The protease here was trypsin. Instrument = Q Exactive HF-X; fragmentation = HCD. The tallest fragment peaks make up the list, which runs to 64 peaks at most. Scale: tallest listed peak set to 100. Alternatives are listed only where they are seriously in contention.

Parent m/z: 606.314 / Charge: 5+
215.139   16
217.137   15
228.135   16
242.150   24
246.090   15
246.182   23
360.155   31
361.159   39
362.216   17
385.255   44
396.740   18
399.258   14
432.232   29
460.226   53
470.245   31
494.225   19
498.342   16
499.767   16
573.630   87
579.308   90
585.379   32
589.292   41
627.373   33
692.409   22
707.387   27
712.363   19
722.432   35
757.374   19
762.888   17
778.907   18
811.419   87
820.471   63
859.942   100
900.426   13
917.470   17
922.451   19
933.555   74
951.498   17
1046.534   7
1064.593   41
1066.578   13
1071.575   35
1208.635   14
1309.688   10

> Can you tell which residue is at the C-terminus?
R, arginine.

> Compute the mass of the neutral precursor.
Applying (m/z − 1.00728) × 5 yields 3026.534 Da.

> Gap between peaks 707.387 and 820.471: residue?
Gap: 113.084 | Match: leucine or isoleucine (L/I) | Residue mass: 113.084

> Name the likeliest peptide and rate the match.
LQLAHGSLLMMNPPTNTHWYHSLPIR
ID confidence: very strong, 99%
Not ruled out: none

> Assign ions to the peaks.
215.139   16 [?]
217.137   15 [?]
228.135   16 [?]
242.150   24 [b2]
246.090   15 [internal MN]
246.182   23 [?]
360.155   31 [?]
361.159   39 [?]
362.216   17 [?]
385.255   44 [y3]
396.740   18 [?]
399.258   14 [?]
432.232   29 [?]
460.226   53 [?]
470.245   31 [?]
494.225   19 [?]
498.342   16 [y4]
499.767   16 [?]
573.630   87 [y14(3+)]
579.308   90 [?]
585.379   32 [y5]
589.292   41 [?]
627.373   33 [?]
692.409   22 [?]
707.387   27 [b7]
712.363   19 [y11(2+)]
722.432   35 [y6]
757.374   19 [?]
762.888   17 [y12(2+)]
778.907   18 [?]
811.419   87 [y13(2+)]
820.471   63 [b8]
859.942   100 [b16(2+)]
900.426   13 [?]
917.470   17 [?]
922.451   19 [?]
933.555   74 [b9]
951.498   17 [?]
1046.534   7 [?]
1064.593   41 [b10]
1066.578   13 [?]
1071.575   35 [y8]
1208.635   14 [y9]
1309.688   10 [b12]

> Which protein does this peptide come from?
DNA oxidative demethylase ALKBH2 (Alkbh2, Q6P6J4), residues 194 to 219.

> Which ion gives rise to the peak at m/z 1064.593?
It is b10 at m/z 1064.593: the first 10 residues (LQLAHGSLLM), charge 1+.

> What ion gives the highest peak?
m/z 859.942 is assigned as b16(2+), that is, the first 16 residues (LQLAHGSLLMMNPPTN), charge 2+.

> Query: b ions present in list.
b2, b7, b8, b9, b10, b12 and b16.